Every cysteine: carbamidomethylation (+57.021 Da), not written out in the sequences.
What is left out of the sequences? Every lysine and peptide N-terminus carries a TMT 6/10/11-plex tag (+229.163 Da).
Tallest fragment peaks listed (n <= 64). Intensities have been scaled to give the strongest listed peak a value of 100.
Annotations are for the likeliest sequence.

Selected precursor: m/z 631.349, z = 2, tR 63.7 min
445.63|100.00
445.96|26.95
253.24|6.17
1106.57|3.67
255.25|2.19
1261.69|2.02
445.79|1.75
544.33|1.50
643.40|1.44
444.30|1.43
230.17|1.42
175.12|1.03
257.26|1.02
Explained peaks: y1 175.12, tag ion 230.17, b3 544.33, b4 643.40, parent 1261.69
Potential peptides:
- NSIVQQGMR (90%)
PTMs: only the fixed ones
Intensity explained: 5%
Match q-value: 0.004
Protein match: Sodium/potassium-transporting ATPase subunit alpha (A0A3Q2FU86)
Residues: 847-855
Taxon: Cyprinodon variegatus
Observed mass: 1260.683 Da

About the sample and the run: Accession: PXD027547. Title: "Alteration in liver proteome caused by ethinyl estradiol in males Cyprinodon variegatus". Biological source: Cyprinodon variegatus. Sample conditions: run type: fraction series; material: liver; sex: male; TMT mix: 5 ethinyl estradiol 100 ng/L pools and 5 solvent control (DMSO) pools; time: 7 days exposure. Digested with trypsin. The mass spectrometer was LTQ Orbitrap Elite.